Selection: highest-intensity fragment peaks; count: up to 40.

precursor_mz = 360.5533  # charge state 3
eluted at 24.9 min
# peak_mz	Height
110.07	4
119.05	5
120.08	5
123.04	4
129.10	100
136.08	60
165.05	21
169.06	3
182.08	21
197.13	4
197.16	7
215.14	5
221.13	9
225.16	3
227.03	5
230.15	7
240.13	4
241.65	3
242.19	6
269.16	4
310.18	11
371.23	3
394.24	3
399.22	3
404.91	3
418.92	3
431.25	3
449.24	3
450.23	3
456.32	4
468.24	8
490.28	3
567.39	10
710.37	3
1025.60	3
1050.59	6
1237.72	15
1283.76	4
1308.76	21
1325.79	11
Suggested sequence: KLKELGTKY
ID confidence: 99%
Close rivals: nothing close
Mods: none; Backbone bonds with an ion: 5 of 8; Source protein: 3'-5' exoribonuclease 1 (ERI1, Q8IV48); Location: 215-223; Order taken from the database: K1-L2, E4-L5, G6-T7
Fragment annotation: 136.08 -> immonium Y, 182.08 -> y1+, 225.16 -> b2-NH3+, 241.65 -> b4-NH3++, 242.19 -> b2+, 310.18 -> y2+, 371.23 -> int. LKE, 450.23 -> y4-H2O+, 468.24 -> y4+, 710.37 -> y6+

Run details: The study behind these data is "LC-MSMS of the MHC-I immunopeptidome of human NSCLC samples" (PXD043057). The origin of the sample is Homo sapiens. Experimental condition: material: lung tumor tissue; clinical group: non-small cell lung carcinoma; extract: MHC class I immunoprecipitation (W6/32), eluted peptides. The experiment did not involve protease digestion of the sample. The data come from orbitrap.